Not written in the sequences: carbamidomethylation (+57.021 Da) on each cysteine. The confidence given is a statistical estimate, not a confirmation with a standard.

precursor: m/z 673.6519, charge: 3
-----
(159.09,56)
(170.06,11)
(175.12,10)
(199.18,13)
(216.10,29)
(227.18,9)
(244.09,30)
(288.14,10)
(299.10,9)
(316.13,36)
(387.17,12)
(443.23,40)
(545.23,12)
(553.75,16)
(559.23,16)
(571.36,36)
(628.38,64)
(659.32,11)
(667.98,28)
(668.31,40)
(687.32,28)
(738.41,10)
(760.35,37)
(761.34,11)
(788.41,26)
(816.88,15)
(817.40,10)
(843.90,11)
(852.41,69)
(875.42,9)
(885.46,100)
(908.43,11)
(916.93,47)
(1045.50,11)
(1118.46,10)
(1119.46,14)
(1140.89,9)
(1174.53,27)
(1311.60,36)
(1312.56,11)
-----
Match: WEALHAHECPCGPSLVR [99%]
Elemental formula: C87H131N27O25S2; Calculated mass: 2017.9251 Da; Share of listed intensity explained: 72%; Protein match: Holocytochrome c-type synthase (Hccs, P53702); Protein positions: 172-188; Organism: Mus musculus; Residues whose order the peaks leave open: H5-A6, P13-V16
Fragment ions: 175.12: y1, 571.36: y5, 628.38: y6, 788.41: y7, 885.46: y8, 443.23: y8++, 1045.50: y9, 1174.53: y10, 1311.60: y11, 760.35: y13++, 816.88: y14++, 852.41: y15++, 916.93: y16++, 316.13: b2, 387.17: b3, 843.90: y15-NH3++, 288.14: a2, 667.98: parent-NH3+++, 159.09: imm(W), 668.31: parent-NH3+++ isotope

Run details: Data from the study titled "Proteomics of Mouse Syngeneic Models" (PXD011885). Species: Mus musculus. Sample details: strain: MC38; tumor type: colorectal cancer; extract: membrane-enriched fraction. Enzyme used for proteolysis: trypsin. Instrument = Q Exactive; fragmentation = HCD.